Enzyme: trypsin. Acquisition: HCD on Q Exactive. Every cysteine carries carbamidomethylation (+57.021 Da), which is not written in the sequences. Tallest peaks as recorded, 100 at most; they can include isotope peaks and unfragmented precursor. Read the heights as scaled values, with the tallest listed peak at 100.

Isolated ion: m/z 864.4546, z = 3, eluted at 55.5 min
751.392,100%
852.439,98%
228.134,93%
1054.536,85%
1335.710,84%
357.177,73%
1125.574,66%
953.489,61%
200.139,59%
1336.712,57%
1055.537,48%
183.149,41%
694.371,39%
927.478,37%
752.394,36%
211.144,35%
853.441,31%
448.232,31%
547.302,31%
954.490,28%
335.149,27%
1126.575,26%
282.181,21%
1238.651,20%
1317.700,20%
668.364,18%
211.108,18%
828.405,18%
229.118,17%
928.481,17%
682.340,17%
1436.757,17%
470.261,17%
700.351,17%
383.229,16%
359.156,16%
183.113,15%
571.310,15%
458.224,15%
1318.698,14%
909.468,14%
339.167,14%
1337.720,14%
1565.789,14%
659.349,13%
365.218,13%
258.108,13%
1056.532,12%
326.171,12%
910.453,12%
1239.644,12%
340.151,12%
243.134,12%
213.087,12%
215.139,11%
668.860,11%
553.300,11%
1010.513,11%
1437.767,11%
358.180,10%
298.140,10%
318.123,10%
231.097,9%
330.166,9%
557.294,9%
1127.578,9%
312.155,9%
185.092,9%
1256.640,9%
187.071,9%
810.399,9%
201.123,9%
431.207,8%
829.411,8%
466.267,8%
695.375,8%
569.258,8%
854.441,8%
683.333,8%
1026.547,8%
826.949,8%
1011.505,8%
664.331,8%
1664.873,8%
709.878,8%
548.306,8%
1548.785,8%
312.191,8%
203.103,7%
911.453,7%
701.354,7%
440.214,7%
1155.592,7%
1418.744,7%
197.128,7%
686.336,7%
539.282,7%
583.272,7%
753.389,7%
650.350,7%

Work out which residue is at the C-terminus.
The residue is arginine (R).

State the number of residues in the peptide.
A total of 23 residues.

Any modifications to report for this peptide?
No modifications to list.

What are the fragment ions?
y2 at 335.15, y3 at 448.23, y4 at 547.30, y5 at 694.37, y6 at 751.39, y7 at 852.44, y8 at 953.49, y9 at 1054.54, y10 at 1125.57, y11 at 1238.65, y12 at 1335.71, y12 2+ at 668.36, y13 at 1436.76, y14 at 1565.79, y15 at 1664.87, b2 at 228.13, b3 at 357.18, b4 at 470.26, b5 at 571.31, b6 at 700.35, b7 at 828.41, b8 at 927.48, b9 at 1026.55, b10 at 1155.59, b11 at 1256.64, y2-NH3 at 318.12, y3-NH3 at 431.21, y12-H2O at 1317.70, y12-H2O 2+ at 659.35, y13-H2O at 1418.74, y13-H2O 2+ at 709.88, y14-NH3 at 1548.79, b2-NH3 at 211.11, b3-H2O at 339.17, b3-NH3 at 340.15, b5-H2O at 553.30, b6-H2O at 682.34, b7-H2O at 810.40, b8-H2O at 909.47, b8-NH3 at 910.45, a2 at 200.14, internal-PL-CO at 183.15, internal-TT-H2O at 185.09, internal-LT-H2O at 197.13, internal-VE-CO at 201.12, internal-TT at 203.10, internal-PL at 211.14, internal-TE-H2O at 213.09, internal-LT at 215.14, internal-VE at 229.12, internal-TE at 231.10, internal-LE at 243.13, internal-EQ at 258.11, internal-PLA at 282.18, internal-VET-H2O at 312.16, internal-TPL at 312.19, internal-VET at 330.17, internal-TEQ at 359.16, internal-TPLA at 383.23, internal-TEQV at 458.22, b3 iso1 at 358.18, y4 iso1 at 548.31, y5 iso1 at 695.38, b6 iso1 at 701.35, y6 iso1 at 752.39, b7 iso1 at 829.41, y7 iso1 at 853.44, y7 iso2 at 854.44, b8-NH3 iso1 at 911.45, b8 iso1 at 928.48, y8 iso1 at 954.49, y9 iso1 at 1055.54, y9 iso2 at 1056.53, y10 iso1 at 1126.58, y10 iso2 at 1127.58, y11 iso1 at 1239.64, y12-H2O iso1 at 1318.70, y12 iso1 at 1336.71, y12 iso2 at 1337.72, y13 iso1 at 1437.77

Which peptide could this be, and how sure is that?
NLELTEQVVETPLATTTGFVLCR
Est. probability: 0.99